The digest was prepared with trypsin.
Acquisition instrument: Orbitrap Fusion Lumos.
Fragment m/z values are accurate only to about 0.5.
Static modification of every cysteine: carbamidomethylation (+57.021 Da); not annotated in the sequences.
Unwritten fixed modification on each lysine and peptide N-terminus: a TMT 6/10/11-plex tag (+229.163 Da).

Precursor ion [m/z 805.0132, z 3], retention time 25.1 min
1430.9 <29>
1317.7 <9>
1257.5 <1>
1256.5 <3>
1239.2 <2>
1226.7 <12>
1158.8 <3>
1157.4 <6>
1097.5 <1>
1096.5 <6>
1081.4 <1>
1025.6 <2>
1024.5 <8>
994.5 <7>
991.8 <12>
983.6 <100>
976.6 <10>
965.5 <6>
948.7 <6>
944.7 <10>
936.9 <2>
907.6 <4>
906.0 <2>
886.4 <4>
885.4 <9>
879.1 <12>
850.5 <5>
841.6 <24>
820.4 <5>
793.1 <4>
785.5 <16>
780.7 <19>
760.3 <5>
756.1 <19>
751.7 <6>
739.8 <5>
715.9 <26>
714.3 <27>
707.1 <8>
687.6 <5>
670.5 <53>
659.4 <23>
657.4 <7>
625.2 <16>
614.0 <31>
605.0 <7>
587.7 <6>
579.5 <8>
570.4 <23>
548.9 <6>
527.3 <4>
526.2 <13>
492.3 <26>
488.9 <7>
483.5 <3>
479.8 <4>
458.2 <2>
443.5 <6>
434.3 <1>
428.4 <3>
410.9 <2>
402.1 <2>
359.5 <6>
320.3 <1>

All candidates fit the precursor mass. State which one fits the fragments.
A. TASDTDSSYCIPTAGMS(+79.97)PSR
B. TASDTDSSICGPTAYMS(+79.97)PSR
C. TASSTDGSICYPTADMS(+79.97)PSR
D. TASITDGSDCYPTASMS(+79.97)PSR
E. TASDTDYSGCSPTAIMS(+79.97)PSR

TASDTDSSYCIPTAGMS(+79.97)PSR, option A. b and y ions with a match: 20 for A, 9 for B, 8 for C, 7 for D and 10 for E.

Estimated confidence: high
Runners-up: TASDTDSSYCIPTAGMSPS(+79.97)R (very low)
Annotated peaks under the best match:
359.5 → y3
428.4 → y4-H3PO4
443.5 → y9-H3PO4++
492.3 → y9++
526.2 → y4
527.3 → y4 13C
548.9 → y10++
657.4 → y5
659.4 → b10++
707.1 → b11-H2O++
714.3 → y6
715.9 → b11++
785.5 → y7
820.4 → b6
841.6 → b14-H2O++
850.5 → b14++
879.1 → b15++
885.4 → y9-H3PO4
907.6 → b7
944.7 → b16++
965.5 → y9-H2O
976.6 → b8-H2O
983.6 → y9
994.5 → b8
1096.5 → y10
1097.5 → y10 13C
1158.8 → y11-H3PO4
1256.5 → y11
1257.5 → y11 13C
1317.7 → b10
1430.9 → b11